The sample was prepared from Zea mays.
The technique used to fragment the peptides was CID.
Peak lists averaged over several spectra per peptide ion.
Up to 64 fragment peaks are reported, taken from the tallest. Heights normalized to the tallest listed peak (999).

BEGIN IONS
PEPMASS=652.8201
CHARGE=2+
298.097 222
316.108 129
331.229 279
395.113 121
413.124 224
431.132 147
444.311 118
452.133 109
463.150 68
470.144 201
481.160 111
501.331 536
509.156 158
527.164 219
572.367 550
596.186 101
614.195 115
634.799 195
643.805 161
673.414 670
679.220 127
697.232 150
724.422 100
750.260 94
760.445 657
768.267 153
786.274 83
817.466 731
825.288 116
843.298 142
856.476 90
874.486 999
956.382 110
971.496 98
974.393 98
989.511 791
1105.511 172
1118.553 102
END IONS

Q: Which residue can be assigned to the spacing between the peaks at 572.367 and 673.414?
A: The gap comes to 101.047. The residue that fits is threonine (T), residue mass 101.048.

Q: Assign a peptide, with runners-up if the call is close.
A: EGEDGGSTAGLLAK
Match probability: 99%
Runners-up: none in contention

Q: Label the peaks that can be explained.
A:
| m/z | ion |
|---|---|
| 298.10 | b3-H2O |
| 316.11 | b3 |
| 331.23 | y3 |
| 413.12 | b4-H2O |
| 431.13 | b4 |
| 444.31 | y4 |
| 470.14 | b5-H2O |
| 501.33 | y5 |
| 527.16 | b6-H2O |
| 572.37 | y6 |
| 614.20 | b7-H2O |
| 643.81 | parent-H2O^2+ |
| 673.41 | y7 |
| 760.45 | y8 |
| 786.27 | b9-H2O |
| 817.47 | y9 |
| 843.30 | b10-H2O |
| 856.48 | y10-H2O |
| 874.49 | y10 |
| 956.38 | b11-H2O |
| 971.50 | y11-H2O |
| 974.39 | b11 |
| 989.51 | y11 |
| 1118.55 | y12 |

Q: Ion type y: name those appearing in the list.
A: y3, y4, y5, y6, y7, y8, y9, y10, y11 and y12.